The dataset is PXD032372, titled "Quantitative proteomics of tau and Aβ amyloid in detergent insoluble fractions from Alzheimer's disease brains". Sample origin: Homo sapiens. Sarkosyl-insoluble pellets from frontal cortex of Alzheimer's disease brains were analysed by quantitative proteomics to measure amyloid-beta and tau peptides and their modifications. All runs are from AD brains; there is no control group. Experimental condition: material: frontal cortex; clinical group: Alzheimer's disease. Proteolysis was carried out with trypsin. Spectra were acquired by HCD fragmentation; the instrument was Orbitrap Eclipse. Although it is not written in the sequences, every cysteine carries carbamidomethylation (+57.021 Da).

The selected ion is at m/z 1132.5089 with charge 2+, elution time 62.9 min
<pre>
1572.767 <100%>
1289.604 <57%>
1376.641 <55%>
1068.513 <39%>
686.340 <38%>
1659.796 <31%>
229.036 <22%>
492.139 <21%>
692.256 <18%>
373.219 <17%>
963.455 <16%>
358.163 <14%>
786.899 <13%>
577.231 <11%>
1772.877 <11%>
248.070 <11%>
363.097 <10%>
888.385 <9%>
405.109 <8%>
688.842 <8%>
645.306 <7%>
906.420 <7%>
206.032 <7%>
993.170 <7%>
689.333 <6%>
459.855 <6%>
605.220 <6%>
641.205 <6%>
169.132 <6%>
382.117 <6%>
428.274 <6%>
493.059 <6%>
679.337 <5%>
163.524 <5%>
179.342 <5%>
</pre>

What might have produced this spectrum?
SCDELSPVSPTQGGYPSEPTR
Est. probability: 0.99

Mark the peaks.
248.070 is b(2), 358.163 is int. DEL, 363.097 is b(3), 373.219 is y(3), 405.109 is int. CDE, 492.139 is b(4), 577.231 is a(5), 605.220 is b(5), 645.306 is y(12) 2+, 686.340 is y(6), 692.256 is b(6), 786.899 is y(15) 2+, 888.385 is b(8), 906.420 is y(8), 963.455 is y(9), 1289.604 is y(12), 1376.641 is y(13), 1572.767 is y(15), 1659.796 is y(16), 1772.877 is y(17)